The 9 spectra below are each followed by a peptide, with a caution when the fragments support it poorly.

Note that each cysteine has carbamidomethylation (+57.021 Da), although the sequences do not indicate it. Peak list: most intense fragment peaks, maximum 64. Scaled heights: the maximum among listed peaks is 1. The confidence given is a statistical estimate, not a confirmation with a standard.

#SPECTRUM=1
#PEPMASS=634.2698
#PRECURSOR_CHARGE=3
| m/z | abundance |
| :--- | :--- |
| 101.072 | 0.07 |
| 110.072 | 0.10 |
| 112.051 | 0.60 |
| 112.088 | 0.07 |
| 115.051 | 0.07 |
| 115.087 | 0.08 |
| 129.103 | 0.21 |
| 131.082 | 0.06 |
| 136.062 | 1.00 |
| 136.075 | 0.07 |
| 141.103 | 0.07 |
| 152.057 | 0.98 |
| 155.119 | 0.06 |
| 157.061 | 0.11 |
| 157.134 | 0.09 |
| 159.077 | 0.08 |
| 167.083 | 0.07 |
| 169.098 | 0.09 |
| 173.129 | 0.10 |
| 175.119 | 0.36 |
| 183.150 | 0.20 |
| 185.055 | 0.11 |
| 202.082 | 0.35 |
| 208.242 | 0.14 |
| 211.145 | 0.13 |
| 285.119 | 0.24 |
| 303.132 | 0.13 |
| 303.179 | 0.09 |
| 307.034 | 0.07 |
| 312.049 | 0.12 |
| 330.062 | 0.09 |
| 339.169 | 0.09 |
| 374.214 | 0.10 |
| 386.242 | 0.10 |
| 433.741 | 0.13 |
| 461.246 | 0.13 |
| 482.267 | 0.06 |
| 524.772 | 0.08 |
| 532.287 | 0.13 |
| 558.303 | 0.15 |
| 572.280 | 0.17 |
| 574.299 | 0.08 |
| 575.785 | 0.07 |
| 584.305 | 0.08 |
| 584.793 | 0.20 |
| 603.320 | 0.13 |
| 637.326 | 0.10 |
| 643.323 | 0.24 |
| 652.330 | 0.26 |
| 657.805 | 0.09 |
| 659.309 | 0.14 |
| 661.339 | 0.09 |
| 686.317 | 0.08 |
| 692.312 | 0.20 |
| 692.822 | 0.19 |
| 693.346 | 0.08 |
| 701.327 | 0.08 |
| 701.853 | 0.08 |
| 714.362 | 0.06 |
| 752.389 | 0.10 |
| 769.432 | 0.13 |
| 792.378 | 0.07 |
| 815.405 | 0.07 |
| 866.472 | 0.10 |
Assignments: 175.119 -> y1, 303.179 -> y2, 374.214 -> y3, 461.246 -> y4, 532.287 -> y5, 603.320 -> y6, 202.082 -> b2, 303.132 -> b3, 524.772 -> y10-H3PO4²⁺, 574.299 -> y11-H3PO4²⁺, 657.805 -> y12-H3PO4²⁺, 185.055 -> b2-NH3, 285.119 -> b3-H2O, 101.072 -> imm Q, 112.088 -> imm R-NH3, 136.075 -> imm Y
Top candidate: SNTVSS[Phospho]VRS[Phospho]GYAASAQR
Confidence: likely
Runners-up: SNTVS[Phospho]SVRS[Phospho]GYAASAQR [unlikely]
The fragments leave the site open.
Taxon: Neurospora crassa

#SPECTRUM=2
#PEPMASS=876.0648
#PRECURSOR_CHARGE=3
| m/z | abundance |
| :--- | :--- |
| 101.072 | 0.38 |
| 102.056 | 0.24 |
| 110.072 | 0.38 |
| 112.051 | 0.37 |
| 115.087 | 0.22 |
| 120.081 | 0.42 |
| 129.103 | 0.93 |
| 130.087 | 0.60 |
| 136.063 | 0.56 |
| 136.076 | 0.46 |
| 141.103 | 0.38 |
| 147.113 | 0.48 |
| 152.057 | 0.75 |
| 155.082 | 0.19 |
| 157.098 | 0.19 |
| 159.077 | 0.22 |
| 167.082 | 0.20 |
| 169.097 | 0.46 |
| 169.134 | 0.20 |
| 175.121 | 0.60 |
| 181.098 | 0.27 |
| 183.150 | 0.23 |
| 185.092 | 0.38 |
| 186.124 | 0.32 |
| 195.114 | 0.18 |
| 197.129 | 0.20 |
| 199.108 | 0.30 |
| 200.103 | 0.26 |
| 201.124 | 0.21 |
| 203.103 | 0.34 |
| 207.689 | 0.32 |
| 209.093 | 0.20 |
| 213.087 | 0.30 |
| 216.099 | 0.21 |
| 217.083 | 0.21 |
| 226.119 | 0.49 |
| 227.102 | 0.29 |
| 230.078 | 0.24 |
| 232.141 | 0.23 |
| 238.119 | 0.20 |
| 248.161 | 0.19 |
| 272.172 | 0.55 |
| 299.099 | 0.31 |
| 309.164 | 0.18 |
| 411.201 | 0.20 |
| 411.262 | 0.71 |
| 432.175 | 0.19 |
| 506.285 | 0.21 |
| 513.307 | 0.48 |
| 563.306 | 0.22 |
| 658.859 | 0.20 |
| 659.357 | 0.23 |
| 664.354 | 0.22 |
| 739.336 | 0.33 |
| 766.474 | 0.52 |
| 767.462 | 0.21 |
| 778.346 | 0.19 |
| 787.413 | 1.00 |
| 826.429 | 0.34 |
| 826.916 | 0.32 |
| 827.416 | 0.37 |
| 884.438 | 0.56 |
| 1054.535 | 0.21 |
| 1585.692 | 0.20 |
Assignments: 147.113 -> y1, 248.161 -> y2, 513.307 -> y5, 506.285 -> y10²⁺, 203.103 -> b2, 432.175 -> b4, 129.103 -> y1-H2O, 130.087 -> y1-NH3, 185.092 -> b2-H2O
Top candidate: TTNDSVLTDTGDDLS[Phospho]GSTPRPPATK
Confidence: possible
Runners-up: TTNDS[Phospho]VLTDTGDDLSGSTPRPPATK [unlikely]; TTNDSVLTDTGDDLSGST[Phospho]PRPPATK [unlikely]; TTNDSVLTDTGDDLSGS[Phospho]TPRPPATK [unlikely]
The fragments leave the site open.

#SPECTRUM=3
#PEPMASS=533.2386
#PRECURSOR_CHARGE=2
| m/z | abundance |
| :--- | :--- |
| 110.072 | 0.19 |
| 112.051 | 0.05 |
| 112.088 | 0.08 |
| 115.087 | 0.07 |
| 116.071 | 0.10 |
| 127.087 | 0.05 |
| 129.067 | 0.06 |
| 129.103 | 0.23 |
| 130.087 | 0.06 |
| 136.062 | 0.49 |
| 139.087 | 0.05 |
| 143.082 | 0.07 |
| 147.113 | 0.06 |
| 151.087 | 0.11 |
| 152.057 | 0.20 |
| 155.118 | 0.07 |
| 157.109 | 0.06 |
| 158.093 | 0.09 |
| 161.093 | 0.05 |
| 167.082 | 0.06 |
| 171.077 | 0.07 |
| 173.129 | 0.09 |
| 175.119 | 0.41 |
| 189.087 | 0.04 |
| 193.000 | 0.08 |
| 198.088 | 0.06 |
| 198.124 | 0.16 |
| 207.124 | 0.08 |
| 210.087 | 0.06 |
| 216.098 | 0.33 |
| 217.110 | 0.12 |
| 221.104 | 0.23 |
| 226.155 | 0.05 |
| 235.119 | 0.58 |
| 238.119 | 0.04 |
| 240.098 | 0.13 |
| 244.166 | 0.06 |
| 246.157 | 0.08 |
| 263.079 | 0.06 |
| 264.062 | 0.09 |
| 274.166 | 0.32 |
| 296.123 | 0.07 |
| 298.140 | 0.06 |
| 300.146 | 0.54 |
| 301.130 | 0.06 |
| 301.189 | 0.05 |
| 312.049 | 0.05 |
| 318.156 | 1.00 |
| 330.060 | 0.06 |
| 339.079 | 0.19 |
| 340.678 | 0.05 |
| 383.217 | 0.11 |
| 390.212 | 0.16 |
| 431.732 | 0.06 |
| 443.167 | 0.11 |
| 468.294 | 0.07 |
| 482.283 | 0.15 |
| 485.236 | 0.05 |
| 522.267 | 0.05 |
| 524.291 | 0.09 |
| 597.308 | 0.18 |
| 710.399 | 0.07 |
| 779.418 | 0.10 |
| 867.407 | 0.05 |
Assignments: 175.119 -> y1, 246.157 -> y2, 383.217 -> y3, 482.283 -> y4, 597.308 -> y5, 710.399 -> y6, 189.087 -> b2, 157.109 -> y1-H2O, 158.093 -> y1-NH3, 779.418 -> y7-H3PO4, 390.212 -> y7-H3PO4²⁺, 171.077 -> b2-H2O, 161.093 -> a2, 110.072 -> imm H, 112.088 -> imm R-NH3
Top candidate: STS[Phospho]LDVHAR
Confidence: confident
Modified residues: phosphorylation on S3 | Elemental formula: C40H69N14O18P | Taxon: Neurospora crassa

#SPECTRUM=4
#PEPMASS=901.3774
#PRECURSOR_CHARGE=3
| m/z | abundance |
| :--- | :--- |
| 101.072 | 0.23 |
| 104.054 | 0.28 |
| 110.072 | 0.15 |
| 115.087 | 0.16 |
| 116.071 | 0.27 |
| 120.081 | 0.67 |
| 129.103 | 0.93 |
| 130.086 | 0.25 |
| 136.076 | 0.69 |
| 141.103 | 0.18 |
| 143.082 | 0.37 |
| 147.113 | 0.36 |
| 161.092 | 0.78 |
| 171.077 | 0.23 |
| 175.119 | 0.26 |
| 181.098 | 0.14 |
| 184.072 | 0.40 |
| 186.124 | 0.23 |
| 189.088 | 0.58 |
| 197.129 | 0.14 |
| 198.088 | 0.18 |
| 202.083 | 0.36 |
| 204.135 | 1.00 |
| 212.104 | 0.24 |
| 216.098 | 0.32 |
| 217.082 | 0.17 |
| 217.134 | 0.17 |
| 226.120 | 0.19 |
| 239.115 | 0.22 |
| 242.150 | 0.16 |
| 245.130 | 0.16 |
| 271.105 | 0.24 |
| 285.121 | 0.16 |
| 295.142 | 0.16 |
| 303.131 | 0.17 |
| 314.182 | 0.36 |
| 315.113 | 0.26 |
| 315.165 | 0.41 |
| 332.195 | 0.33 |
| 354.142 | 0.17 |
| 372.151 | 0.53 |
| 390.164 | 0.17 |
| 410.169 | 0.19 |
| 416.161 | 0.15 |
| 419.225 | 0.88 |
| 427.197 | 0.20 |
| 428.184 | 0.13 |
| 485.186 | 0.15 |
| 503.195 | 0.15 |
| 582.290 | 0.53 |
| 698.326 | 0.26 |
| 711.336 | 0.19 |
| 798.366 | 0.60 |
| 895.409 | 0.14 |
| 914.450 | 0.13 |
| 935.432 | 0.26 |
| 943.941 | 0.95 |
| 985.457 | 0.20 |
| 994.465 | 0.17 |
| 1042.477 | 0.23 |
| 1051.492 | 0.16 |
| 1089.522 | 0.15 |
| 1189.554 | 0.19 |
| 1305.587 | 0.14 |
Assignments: 147.113 -> y1, 204.135 -> y2, 332.195 -> y3, 419.225 -> y4, 582.290 -> y5, 711.336 -> y6, 798.366 -> y7, 1189.554 -> y10, 895.409 -> y15²⁺, 943.941 -> y16²⁺, 189.088 -> b2, 303.131 -> b3, 390.164 -> b4, 129.103 -> y1-H2O, 130.086 -> y1-NH3, 186.124 -> y2-H2O, 314.182 -> y3-H2O, 315.165 -> y3-NH3, 935.432 -> y16-NH3²⁺, 985.457 -> y17-H3PO4²⁺, 1042.477 -> y18-H3PO4²⁺, 171.077 -> b2-H2O, 285.121 -> b3-H2O, 372.151 -> b4-H2O, 503.195 -> b5-H2O, 161.092 -> a2, 184.072 -> int SN-H2O, 198.088 -> int SQ-H2O, 202.083 -> int SN, 212.104 -> int PN, 216.098 -> int SQ, 217.082 -> int SE, 217.134 -> int PF-CO, 245.130 -> int PF, 698.326 -> int PNSERN, 101.072 -> imm Q, 104.054 -> imm M, 120.081 -> imm F, 136.076 -> imm Y
Top candidate: TSNSMNT[Phospho]PNSERNPFFSEYSQGK
Confidence: probable
Modified residues: phosphorylation on T7 | Elemental formula: C110H165N32O44PS | Taxon: Neurospora crassa

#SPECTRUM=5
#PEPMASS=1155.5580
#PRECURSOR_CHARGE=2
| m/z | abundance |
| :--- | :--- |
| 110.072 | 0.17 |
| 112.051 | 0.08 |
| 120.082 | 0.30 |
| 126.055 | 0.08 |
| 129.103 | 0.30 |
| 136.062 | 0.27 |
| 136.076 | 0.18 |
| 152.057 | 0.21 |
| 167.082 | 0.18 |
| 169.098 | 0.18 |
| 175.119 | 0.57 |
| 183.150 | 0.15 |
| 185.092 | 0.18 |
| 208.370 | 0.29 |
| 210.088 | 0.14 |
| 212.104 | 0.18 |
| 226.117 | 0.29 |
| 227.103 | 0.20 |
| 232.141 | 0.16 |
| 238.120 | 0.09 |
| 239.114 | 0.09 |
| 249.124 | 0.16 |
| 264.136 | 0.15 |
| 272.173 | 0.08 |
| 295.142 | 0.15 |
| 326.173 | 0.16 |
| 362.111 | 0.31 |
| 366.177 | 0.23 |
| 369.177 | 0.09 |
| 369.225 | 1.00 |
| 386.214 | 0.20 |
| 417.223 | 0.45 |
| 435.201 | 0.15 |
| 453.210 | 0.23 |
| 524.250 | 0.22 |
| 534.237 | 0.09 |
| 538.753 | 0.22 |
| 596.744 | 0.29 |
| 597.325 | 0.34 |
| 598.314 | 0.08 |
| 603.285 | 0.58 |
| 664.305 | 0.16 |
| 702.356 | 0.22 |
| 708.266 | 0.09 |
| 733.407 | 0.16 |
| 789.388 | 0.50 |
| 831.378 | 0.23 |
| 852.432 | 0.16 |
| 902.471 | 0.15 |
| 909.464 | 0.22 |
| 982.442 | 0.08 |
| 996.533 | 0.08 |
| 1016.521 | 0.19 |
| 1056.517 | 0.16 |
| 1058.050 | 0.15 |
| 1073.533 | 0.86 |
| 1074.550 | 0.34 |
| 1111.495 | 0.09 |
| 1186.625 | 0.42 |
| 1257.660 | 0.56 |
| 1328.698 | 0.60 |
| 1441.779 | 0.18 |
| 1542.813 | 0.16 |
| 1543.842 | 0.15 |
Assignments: 175.119 -> y1, 232.141 -> y2, 417.223 -> y4, 603.285 -> y6, 702.356 -> y7, 789.388 -> y8, 902.471 -> y9, 1016.521 -> y10, 1073.533 -> y11, 1186.625 -> y12, 1257.660 -> y13, 1328.698 -> y14, 1441.779 -> y15, 1542.813 -> y16, 982.442 -> b10, 1056.517 -> y11-NH3
Top candidate: ASS[Phospho]VGSAQTLAALGNLSVGEGQGR
Confidence: possible
Runners-up: ASSVGS[Phospho]AQTLAALGNLSVGEGQGR [unlikely]; AS[Phospho]SVGSAQTLAALGNLSVGEGQGR [unlikely]
The fragments leave the site open.
Taxon: Neurospora crassa

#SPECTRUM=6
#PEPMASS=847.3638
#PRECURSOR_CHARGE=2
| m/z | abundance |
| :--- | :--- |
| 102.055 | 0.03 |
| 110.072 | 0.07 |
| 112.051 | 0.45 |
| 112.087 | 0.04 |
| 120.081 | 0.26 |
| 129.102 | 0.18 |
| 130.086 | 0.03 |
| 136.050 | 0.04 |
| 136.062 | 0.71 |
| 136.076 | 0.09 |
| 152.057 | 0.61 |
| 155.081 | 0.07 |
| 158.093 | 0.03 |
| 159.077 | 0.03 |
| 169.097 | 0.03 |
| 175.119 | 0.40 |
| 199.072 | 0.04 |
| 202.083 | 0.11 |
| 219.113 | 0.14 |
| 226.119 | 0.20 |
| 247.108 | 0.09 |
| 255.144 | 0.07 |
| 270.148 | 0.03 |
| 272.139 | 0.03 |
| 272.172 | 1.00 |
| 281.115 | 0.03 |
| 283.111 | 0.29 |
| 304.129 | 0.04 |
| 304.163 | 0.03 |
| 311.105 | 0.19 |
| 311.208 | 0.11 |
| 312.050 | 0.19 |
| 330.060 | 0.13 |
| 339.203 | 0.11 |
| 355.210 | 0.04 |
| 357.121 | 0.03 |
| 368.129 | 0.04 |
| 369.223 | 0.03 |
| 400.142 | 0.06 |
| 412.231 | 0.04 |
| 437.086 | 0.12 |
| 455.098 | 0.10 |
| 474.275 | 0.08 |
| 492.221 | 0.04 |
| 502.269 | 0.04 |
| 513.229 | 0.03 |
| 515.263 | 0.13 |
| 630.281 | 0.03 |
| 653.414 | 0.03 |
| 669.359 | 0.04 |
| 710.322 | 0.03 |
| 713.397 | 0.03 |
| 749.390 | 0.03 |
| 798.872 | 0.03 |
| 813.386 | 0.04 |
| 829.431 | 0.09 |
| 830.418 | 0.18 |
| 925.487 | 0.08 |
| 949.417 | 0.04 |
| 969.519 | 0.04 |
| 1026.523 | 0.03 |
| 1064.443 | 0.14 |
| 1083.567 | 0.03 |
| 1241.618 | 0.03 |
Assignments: 175.119 -> y1, 272.172 -> y2, 710.322 -> y6, 311.105 -> b2, 368.129 -> b3, 158.093 -> y1-NH3, 255.144 -> y2-NH3, 355.210 -> y3-H3PO4, 713.397 -> y7-H3PO4, 969.519 -> y10-H3PO4, 247.108 -> b2-CH4SO, 304.129 -> b3-CH4SO, 283.111 -> a2, 112.087 -> imm R-NH3, 136.076 -> imm Y
Top candidate: M[Oxidation]YGTGTGAQTGVTT[Phospho]PR
Confidence: probable
Runners-up: M[Oxidation]YGTGTGAQT[Phospho]GVTTPR [unlikely]
The fragments leave the site open.
Modified residues: oxidation on M1 and phosphorylation on T14 | Elemental formula: C66H109N20O28PS | Taxon: Neurospora crassa

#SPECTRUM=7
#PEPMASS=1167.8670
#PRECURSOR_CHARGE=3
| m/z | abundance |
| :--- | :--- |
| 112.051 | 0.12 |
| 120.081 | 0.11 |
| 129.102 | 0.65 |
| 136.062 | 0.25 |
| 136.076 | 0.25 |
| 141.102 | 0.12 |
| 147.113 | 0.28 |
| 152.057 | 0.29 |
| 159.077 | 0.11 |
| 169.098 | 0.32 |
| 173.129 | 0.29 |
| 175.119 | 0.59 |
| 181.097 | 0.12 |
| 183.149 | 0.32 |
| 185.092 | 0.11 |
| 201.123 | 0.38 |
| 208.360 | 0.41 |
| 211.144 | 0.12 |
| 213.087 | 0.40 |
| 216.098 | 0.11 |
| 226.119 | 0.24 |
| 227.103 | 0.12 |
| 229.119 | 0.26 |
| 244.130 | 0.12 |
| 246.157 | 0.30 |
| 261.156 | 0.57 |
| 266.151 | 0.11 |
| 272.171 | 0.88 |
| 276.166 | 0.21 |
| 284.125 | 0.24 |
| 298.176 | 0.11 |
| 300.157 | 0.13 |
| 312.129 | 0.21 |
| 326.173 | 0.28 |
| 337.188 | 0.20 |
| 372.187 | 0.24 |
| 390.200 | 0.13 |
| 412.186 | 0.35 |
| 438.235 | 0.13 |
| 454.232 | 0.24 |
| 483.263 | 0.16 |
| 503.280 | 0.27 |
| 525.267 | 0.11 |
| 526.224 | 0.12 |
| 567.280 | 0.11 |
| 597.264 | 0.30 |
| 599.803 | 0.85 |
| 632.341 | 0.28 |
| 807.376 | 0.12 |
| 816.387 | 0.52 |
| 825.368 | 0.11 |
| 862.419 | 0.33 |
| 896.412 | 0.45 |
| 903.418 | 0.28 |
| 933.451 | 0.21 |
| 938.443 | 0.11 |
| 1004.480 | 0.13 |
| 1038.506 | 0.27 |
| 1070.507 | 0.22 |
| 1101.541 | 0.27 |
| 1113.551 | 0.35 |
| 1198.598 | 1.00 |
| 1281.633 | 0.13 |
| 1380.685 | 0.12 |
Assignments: 147.113 -> y1, 261.156 -> y2, 390.200 -> y3, 503.280 -> y4, 862.419 -> y7, 933.451 -> y8, 1004.480 -> y9, 1101.541 -> y10, 1198.598 -> y11, 599.803 -> y11²⁺, 229.119 -> b2, 300.157 -> b3, 825.368 -> b8, 896.412 -> b9, 129.102 -> y1-H2O, 244.130 -> y2-NH3, 372.187 -> y3-H2O, 1281.633 -> y12-H3PO4, 807.376 -> b8-H2O, 201.123 -> a2, 266.151 -> int PPA, 284.125 -> int DAP, 326.173 -> int PLD, 337.188 -> int PPAA, 412.186 -> int PDAQ, 438.235 -> int PPAAT, 454.232 -> int PLDQ, 526.224 -> int PDAQN, 567.280 -> int PPAATE, 597.264 -> int PDAQNA
Top candidate: IDAPDAQNAPLDQSQLTGESAT[Phospho]PPAATEEIENK
Confidence: possible
Runners-up: IDAPDAQNAPLDQSQLTGES[Phospho]ATPPAATEEIENK [unlikely]; IDAPDAQNAPLDQSQLT[Phospho]GESATPPAATEEIENK [unlikely]
The fragments leave the site open.
Taxon: Neurospora crassa

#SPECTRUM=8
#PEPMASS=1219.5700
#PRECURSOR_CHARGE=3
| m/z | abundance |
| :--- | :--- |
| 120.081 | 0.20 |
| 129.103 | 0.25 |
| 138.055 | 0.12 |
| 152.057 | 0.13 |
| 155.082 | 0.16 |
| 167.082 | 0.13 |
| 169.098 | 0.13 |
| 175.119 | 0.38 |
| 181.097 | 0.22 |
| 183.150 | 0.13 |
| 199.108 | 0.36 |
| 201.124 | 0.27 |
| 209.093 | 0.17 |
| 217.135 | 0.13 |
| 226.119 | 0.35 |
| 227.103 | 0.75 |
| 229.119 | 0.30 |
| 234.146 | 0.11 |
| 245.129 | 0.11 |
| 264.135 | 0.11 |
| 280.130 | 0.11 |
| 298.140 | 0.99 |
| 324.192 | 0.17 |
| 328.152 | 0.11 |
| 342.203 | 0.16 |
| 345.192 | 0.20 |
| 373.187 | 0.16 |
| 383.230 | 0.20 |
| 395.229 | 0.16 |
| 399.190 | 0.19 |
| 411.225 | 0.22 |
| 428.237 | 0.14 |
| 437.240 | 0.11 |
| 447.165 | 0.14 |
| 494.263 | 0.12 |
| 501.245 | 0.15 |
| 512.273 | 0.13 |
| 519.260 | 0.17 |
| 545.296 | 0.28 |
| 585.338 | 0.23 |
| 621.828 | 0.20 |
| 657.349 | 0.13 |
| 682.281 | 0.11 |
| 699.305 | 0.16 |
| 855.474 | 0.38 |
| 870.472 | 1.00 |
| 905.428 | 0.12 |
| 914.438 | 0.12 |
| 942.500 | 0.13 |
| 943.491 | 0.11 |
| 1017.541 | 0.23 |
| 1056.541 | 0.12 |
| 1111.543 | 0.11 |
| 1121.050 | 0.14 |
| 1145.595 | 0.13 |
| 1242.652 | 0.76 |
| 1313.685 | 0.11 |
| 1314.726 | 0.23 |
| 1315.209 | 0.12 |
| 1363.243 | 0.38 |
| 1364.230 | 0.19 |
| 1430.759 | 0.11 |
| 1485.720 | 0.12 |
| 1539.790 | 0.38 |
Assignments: 175.119 -> y1, 585.338 -> y5, 870.472 -> y8, 1017.541 -> y9, 1145.595 -> y11, 1242.652 -> y12, 621.828 -> y12²⁺, 1313.685 -> y13, 657.349 -> y13²⁺, 1539.790 -> y15, 226.119 -> int APG, 280.130 -> int PEA-H2O, 298.140 -> int PEA, 328.152 -> int TPE, 373.187 -> int PGAF, 383.230 -> int AITP, 395.229 -> int PSPL, 399.190 -> int TPEA, 411.225 -> int LPEA, 437.240 -> int PLPE, 512.273 -> int PEAIT, 120.081 -> imm F
Top candidate: EDKTS[Phospho]EPESEPSPLPEAITPEAPGAFPSTPAIER
Confidence: unlikely
Runners-up: EDKT[Phospho]SEPESEPSPLPEAITPEAPGAFPSTPAIER [unlikely]; EDKTSEPESEPS[Phospho]PLPEAITPEAPGAFPSTPAIER [unlikely]; EDKTSEPES[Phospho]EPSPLPEAITPEAPGAFPSTPAIER [unlikely]
The fragments leave the site open.

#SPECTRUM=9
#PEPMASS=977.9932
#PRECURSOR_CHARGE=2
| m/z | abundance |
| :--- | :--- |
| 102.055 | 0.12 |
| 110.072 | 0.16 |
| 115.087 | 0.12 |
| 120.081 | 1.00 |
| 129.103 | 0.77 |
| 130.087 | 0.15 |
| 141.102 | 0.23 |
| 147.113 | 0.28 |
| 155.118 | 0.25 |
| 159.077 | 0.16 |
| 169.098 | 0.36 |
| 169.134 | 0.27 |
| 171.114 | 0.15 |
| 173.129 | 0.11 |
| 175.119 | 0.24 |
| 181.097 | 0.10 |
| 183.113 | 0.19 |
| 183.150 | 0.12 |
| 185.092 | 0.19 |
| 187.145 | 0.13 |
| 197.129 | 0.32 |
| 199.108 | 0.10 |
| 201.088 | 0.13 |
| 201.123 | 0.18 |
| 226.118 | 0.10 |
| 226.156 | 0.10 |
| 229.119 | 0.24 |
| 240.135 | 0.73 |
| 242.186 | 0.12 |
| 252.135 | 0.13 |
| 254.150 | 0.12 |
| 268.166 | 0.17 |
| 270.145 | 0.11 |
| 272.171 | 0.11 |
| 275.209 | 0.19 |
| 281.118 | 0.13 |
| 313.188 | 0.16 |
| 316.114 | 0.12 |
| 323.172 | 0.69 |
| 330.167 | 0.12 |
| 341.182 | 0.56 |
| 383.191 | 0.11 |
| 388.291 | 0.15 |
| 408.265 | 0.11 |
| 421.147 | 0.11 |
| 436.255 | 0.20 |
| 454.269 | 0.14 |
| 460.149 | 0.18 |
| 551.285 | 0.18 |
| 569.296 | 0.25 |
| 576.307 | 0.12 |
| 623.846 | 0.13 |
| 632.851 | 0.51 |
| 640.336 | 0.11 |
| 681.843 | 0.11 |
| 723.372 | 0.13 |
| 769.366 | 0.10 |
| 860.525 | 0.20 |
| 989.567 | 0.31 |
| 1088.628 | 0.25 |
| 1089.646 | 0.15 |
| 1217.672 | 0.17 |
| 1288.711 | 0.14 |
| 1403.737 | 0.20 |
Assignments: 147.113 -> y1, 275.209 -> y2, 388.291 -> y3, 860.525 -> y8, 989.567 -> y9, 1088.628 -> y10, 1217.672 -> y11, 1288.711 -> y12, 1403.737 -> y13, 129.103 -> y1-H2O, 130.087 -> y1-NH3, 183.113 -> b2-H3PO4, 240.135 -> b3-H3PO4, 341.182 -> b4-H3PO4, 421.147 -> b4-H2O, 454.269 -> b5-H3PO4, 569.296 -> b6-H3PO4, 640.336 -> b7-H3PO4, 769.366 -> b8-H3PO4, 316.114 -> int DAE, 330.167 -> int TID, 102.055 -> imm E
Top candidate: S[Phospho]IGTIDAEVESTGNILKK
Confidence: probable
Runners-up: SIGT[Phospho]IDAEVESTGNILKK [unlikely]
The fragments leave the site open.
Modified residues: phosphorylation on S1 | Elemental formula: C80H140N21O33P | Taxon: Neurospora crassa

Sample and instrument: The sample analysed here came from Neurospora crassa. The peptides result from digestion with trypsin. Data acquired on Q Exactive.